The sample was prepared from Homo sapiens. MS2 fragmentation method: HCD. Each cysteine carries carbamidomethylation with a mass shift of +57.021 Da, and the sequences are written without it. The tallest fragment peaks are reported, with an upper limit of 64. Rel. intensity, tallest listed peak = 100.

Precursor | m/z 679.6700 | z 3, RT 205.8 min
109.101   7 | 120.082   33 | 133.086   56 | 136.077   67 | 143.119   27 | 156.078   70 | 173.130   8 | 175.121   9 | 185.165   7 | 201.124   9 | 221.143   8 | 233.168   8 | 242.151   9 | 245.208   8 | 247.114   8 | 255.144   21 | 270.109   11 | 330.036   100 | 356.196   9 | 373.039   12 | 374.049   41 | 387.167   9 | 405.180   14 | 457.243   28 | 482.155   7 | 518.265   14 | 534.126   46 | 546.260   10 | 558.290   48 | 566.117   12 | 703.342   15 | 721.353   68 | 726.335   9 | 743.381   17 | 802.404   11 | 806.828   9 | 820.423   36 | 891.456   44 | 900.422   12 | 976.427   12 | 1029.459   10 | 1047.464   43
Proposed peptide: DGPYITAEEAVAVYTTTVH
Confidence: 99%
Other candidates: none close
Chemical formula: C91H137N21O32 | Monoisotopic mass: 2035.9739 Da | Intensity explained: 54% | Source protein: Pre-mRNA-processing-splicing factor 8 (PRPF8, Q6P2Q9) | Neutral mass: 2035.988 Da
Peak annotations:
156.078 y1
721.353 y6
136.077 Imm-Y
558.290 y5
891.456 y8
1047.464 b10
820.423 y7
457.243 y4
255.144 y2
703.342 y6-H2O
518.265 a5
976.427 b9
270.109 b3
802.404 y7-H2O
546.260 b5
1029.459 b10-H2O
356.196 y3
242.151 internal-AVA
201.124 internal-TV
173.130 internal-TV-CO